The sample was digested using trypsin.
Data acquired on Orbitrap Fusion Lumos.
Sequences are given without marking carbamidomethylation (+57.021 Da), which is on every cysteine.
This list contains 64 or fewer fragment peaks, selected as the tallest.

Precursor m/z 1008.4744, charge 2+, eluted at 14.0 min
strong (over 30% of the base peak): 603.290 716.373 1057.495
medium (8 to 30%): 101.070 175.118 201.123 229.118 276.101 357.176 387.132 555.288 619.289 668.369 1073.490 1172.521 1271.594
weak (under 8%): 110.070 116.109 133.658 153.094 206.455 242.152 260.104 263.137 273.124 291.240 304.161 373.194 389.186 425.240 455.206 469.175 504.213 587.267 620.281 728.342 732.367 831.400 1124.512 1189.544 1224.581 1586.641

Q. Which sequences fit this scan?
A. {"DLQM[Oxidation]QLVDPEDIPAMER": "very strong, 99%"}

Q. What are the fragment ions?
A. 101.070 [imm Q], 175.118 [y1], 201.123 [a2], 229.118 [b2], 276.101 [QM[Oxidation] internal], 304.161 [y2], 357.176 [b3], 389.186 [LQM[Oxidation] internal], 425.240 [LVDP internal], 504.213 [b4], 603.290 [y5], 716.373 [y6], 831.400 [y7], 1057.495 [y9], 1172.521 [y10], 1271.594 [y11]